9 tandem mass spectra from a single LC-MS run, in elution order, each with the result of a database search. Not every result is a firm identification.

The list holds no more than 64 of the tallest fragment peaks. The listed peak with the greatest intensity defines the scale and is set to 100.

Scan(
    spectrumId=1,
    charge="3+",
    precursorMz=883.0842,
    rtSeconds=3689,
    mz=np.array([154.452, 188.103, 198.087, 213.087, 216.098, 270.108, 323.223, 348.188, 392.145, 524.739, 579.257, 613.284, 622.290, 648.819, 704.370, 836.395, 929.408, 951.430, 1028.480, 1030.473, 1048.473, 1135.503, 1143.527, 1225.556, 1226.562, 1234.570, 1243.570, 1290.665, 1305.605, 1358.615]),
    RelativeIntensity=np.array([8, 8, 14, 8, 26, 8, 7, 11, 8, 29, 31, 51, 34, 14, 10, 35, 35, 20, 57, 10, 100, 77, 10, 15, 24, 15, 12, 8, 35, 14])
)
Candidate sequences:
1) NTLAGHN[+0.9840]GYVNTVAVSPDGSLC[+57.0215]ASGGK (0.80)
Identified fragments: a2 = 188.10, b2-H2O = 198.09, PD internal = 213.09, b2 = 216.10, PDG internal = 270.11, y4 = 348.19, y11^2+ = 524.74, y6 = 579.26, b12-H2O^2+ = 613.28, b12^2+ = 622.29, y9 = 836.40, b9 = 929.41, y10 = 951.43, b10 = 1028.48, y11-H2O = 1030.47, y11 = 1048.47, y12 = 1135.50, b12-H2O = 1225.56, y13 = 1234.57, b12 = 1243.57, y14 = 1305.61

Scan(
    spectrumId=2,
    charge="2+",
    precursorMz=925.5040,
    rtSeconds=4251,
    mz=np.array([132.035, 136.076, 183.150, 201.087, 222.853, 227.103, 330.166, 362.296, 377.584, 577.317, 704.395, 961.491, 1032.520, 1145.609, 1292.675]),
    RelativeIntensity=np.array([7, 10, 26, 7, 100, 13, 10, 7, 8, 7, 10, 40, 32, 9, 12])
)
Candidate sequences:
1) KSEIVFIAPTGEEITSK isolated at M+1 (0.90)
Matched intensity: 40%; Bonds covered: 5 of 16; Protein match: MBD domain-containing protein (KK1_000215, A0A151SH04); Organism: Cajanus cajan
Identified fragments: SEI internal = 330.17, y5 = 577.32, b6 = 704.40, y9 = 961.49, y10 = 1032.52, y11 = 1145.61, y12 = 1292.68

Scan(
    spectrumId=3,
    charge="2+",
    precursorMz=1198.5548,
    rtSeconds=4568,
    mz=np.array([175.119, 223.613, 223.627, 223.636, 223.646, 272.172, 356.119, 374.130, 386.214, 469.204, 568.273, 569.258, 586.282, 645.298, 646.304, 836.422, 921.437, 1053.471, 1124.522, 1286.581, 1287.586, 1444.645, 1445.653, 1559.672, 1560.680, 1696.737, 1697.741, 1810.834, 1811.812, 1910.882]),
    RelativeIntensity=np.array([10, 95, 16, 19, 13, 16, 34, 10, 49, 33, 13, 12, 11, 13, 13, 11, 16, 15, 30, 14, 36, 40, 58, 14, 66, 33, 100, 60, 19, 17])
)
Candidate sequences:
1) DNGSIVIHDSAYAMYISGDNPR isolated at M+1 (0.99)
Matched intensity: 70%; Bonds covered: 11 of 21; Protein match: Aminotransferase class I/classII large domain-containing protein (KK1_000696, A0A151SIA9); Organism: Cajanus cajan
Identified fragments: y1 = 175.12, y2 = 272.17, b4-H2O = 356.12, b4 = 374.13, y3 = 386.21, b5-H2O = 469.20, b6-H2O = 568.27, b6-NH3 = 569.26, b6 = 586.28, y6 = 645.30, y6 isotope = 646.30, b8 = 836.42, y8 = 921.44, b20-H2O^2+ = 1053.47, y11 = 1286.58, y11 isotope = 1287.59, y13 = 1444.65, y13 isotope = 1445.65, y14 = 1559.67, y14 isotope = 1560.68, y15 = 1696.74, y15 isotope = 1697.74

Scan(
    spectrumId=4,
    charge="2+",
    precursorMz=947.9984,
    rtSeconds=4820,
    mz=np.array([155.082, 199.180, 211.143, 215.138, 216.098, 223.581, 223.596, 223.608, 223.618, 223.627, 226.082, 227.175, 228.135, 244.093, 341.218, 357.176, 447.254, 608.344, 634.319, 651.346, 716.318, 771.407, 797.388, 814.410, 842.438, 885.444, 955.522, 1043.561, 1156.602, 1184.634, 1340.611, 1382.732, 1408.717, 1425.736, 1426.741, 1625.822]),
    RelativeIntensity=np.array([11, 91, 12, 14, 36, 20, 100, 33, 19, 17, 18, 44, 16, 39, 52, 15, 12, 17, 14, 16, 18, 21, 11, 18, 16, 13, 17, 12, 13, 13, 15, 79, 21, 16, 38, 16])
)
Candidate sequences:
1) IINEPTAASLAYGFEK[+43.0058]K (0.80)
2) IINEPTAASLAYGFEKK[+43.0058] (0.10)
The site of the modification is ambiguous.
Protein match: Stromal 70 kDa heat shock-related protein, chloroplastic (KK1_017786, A0A151T835); Organism: Cajanus cajan
Identified fragments (first sequence): a2 = 199.18, b2 = 227.18, b3 = 341.22, INE internal = 357.18, y3 = 447.25, y5-NH3 = 634.32, y5 = 651.35, y6-NH3 = 797.39, y6 = 814.41, y7 = 885.44, y10 = 1156.60, y13-NH3 = 1408.72, y13 = 1425.74

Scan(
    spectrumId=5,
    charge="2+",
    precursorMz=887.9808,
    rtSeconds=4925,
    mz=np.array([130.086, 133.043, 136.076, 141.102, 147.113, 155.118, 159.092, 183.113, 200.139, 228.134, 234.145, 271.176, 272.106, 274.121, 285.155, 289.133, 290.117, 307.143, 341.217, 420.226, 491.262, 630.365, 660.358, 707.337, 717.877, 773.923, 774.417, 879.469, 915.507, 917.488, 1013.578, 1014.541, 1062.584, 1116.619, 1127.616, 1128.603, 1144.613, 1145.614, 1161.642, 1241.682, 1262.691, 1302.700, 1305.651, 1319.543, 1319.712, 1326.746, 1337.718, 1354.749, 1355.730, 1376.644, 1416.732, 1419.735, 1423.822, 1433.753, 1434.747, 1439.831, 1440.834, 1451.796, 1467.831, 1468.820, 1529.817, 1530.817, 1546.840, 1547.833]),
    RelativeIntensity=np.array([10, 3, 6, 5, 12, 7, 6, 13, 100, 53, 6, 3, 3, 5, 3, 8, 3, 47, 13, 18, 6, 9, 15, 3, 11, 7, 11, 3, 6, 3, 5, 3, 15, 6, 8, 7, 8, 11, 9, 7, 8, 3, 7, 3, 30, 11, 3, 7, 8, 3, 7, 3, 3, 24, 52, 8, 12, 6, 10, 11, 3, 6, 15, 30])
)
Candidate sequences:
1) NILN[+0.9840]GTVFREPILC[+57.0215]K (0.98)
Matched intensity: 71%; Bonds covered: 11 of 14
Identified fragments: y1-NH3 = 130.09, immonium C(cam) = 133.04, y1 = 147.11, a2 = 200.14, b2 = 228.13, LC[+57.0215] internal = 274.12, y2-H2O = 289.13, y2-NH3 = 290.12, y2 = 307.14, b3 = 341.22, y3 = 420.23, y5 = 630.37, y11^2+ = 660.36, y12^2+ = 717.88, y13^2+ = 774.42, p-NH3^2+ = 879.47, y7 = 915.51, y8 = 1062.58, y9-NH3 = 1144.61, y9-NH3 isotope = 1145.61, y9 = 1161.64, y10 = 1262.69, y11-NH3 = 1302.70, y11 = 1319.71, b12-H2O = 1337.72, b12 = 1355.73, y12-H2O = 1416.73, y12 = 1434.75, b13-NH3 = 1451.80, b13 = 1468.82, y13-H2O = 1529.82, y13 = 1547.83

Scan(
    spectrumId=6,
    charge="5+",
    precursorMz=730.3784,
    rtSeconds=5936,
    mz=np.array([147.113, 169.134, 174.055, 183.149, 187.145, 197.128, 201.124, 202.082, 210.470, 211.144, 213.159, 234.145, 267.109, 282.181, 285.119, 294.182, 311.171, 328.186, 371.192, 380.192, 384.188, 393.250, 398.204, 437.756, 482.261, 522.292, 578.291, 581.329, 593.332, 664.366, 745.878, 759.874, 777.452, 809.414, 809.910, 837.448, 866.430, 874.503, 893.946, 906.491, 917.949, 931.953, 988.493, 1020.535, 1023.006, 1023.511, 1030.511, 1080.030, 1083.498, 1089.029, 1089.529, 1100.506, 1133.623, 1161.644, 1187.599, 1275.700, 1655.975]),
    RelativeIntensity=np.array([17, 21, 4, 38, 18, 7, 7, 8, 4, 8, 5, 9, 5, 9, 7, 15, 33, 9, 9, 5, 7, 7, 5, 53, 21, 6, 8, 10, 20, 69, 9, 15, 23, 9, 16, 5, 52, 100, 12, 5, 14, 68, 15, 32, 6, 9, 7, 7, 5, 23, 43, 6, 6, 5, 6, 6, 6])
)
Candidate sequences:
1) TLCTAISKYCPH[+15.9949]ALVNMISNPVNSTVPIAAEVFK (0.70)
2) TLCTAISKYCP[+15.9949]HALVNMISNPVNSTVPIAAEVFK (0.20)
The site of the modification is ambiguous.
Protein match: Malate dehydrogenase (KK1_014685, A0A151SWU6); Organism: Cajanus cajan
Identified fragments (first sequence): y1 = 147.11, PI-CO internal = 183.15, a2 = 187.15, y3^2+ = 197.13, IS internal = 201.12, SN internal = 202.08, PI internal = 211.14, LV internal = 213.16, PIA internal = 282.18, y2 = 294.18, NPV internal = 311.17, AAEV internal = 371.19, y3 = 393.25, SNPV internal = 398.20, y8^2+ = 437.76, PIAAE internal = 482.26, y4 = 522.29, y11^2+ = 581.33, y5 = 593.33, y6 = 664.37, b14^2+ = 759.87, y7 = 777.45, b15^2+ = 809.41, b15^2+ isotope = 809.91, b16^2+ = 866.43, y8 = 874.50, b17^2+ = 931.95, b18^2+ = 988.49, b19-H2O^2+ = 1023.01, b19-H2O^2+ isotope = 1023.51, b20-H2O^2+ = 1080.03, b20^2+ = 1089.03, b20^2+ isotope = 1089.53, y11 = 1161.64, y12 = 1275.70

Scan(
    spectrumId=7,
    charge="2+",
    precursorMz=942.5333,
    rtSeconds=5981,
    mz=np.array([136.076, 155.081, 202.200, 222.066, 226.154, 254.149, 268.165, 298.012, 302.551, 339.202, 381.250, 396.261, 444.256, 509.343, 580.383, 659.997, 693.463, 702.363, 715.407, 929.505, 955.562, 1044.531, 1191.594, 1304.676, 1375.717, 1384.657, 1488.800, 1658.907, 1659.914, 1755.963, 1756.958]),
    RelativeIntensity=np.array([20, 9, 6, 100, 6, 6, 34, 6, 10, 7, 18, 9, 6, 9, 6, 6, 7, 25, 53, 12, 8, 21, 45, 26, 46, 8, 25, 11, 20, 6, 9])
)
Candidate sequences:
1) KPGLIALFDVDGTLTAPR (0.99)
Matched intensity: 67%; Bonds covered: 10 of 17; Protein match: Phosphomannomutase (KK1_019007, A0A151TBI5); Organism: Cajanus cajan
Identified fragments: PG internal = 155.08, b2 = 226.15, PGL internal = 268.17, PGLI internal = 381.25, b4 = 396.26, y4 = 444.26, b5 = 509.34, b6 = 580.38, b7 = 693.46, y7 = 715.41, y9 = 929.51, b9 = 955.56, y10 = 1044.53, y11 = 1191.59, y12 = 1304.68, y13 = 1375.72, y14 = 1488.80, y16 = 1658.91, y16 isotope = 1659.91, y17 = 1755.96, y17 isotope = 1756.96

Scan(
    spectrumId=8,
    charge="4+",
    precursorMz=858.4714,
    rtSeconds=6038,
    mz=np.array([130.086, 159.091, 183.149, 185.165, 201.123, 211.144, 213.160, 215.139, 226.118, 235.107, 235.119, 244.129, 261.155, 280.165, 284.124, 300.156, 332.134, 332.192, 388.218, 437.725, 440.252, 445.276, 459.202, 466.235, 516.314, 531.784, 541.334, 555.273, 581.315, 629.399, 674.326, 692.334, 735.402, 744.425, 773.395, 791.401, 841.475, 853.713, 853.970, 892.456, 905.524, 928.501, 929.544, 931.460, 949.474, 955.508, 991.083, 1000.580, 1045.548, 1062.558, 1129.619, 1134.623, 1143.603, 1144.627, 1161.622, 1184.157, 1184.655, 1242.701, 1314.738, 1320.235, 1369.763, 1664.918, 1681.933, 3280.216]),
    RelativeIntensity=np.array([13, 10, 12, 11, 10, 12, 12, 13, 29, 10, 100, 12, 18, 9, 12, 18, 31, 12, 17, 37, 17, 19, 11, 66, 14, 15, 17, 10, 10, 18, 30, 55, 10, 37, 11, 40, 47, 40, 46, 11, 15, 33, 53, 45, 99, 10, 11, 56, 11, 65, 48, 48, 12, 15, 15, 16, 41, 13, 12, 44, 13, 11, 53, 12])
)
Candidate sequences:
1) HPDAATVVTGIVGC[+57.0215]AGLKPTVAAIEAGKDIALANK isolated at M+2 (0.99)
Matched intensity: 81%; Bonds covered: 19 of 34; Protein match: 1-deoxy-D-xylulose-5-phosphate reductoisomerase (KK1_043698, A0A151QY97); Organism: Cajanus cajan
Identified fragments: y1-NH3 = 130.09, IV-CO internal = 185.17, TV internal = 201.12, IV internal = 213.16, b2 = 235.12, y2-NH3 = 244.13, y2 = 261.16, PDA internal = 284.12, DIA internal = 300.16, b3-H2O = 332.13, y3 = 332.19, b9-H2O^2+ = 437.73, PTVAA internal = 440.25, y4 = 445.28, b10-H2O^2+ = 466.24, y5 = 516.31, b11^2+ = 531.78, PDAATV internal = 555.27, b12^2+ = 581.32, y6 = 629.40, b7-H2O = 674.33, b7 = 692.33, y7 = 744.43, b8-H2O = 773.40, b8 = 791.40, y17^2+ = 841.48, p-NH3^4+ = 853.71, p-NH3^4+ isotope = 853.97, b9 = 892.46, y18^2+ = 905.52, y9 = 929.54, b10-H2O = 931.46, b10 = 949.47, y10 = 1000.58, b11 = 1062.56, y11 = 1129.62, y23^2+ = 1134.62, b12-H2O = 1143.60, b12 = 1161.62, y24^2+ = 1184.16, y24^2+ isotope = 1184.66, y12 = 1242.70, y17-NH3 = 1664.92, y17 = 1681.93

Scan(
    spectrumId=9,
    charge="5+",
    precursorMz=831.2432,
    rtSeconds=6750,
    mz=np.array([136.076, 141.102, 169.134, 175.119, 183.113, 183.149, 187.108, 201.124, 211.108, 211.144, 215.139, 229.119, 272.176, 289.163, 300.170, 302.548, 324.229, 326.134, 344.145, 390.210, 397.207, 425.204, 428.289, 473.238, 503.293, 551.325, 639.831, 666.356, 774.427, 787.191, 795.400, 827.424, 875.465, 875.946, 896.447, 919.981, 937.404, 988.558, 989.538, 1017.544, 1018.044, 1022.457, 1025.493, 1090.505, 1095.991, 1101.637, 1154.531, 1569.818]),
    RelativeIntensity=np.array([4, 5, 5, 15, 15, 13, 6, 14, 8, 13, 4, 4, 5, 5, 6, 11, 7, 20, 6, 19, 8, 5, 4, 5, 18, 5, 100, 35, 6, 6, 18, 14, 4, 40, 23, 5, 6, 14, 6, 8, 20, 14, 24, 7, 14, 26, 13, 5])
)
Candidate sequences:
1) EVDVPVVGGHAGVTILPLLSQVKPPSSFTAEETEYLTNR isolated at M+2 (0.90)
Matched intensity: 37%; Bonds covered: 11 of 38; Protein match: malate dehydrogenase (KK1_000699, A0A151SIF2); Organism: Cajanus cajan
Identified fragments: immonium Y = 136.08, y1 = 175.12, a2 = 201.12, b2-H2O = 211.11, b2 = 229.12, y2 = 289.16, ILP internal = 324.23, b3-H2O = 326.13, b3 = 344.15, y3 = 390.21, b4-H2O = 425.20, y4 = 503.29, y5 = 666.36, y6 = 795.40, y7 = 896.45, y8 = 1025.49, y9 = 1154.53

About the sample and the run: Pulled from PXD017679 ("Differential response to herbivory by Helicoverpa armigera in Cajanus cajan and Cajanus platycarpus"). The specimen is from Cajanus cajan. The sample: material: leaf. Proteolysis was carried out with trypsin. The measurements were made on Q Exactive HF.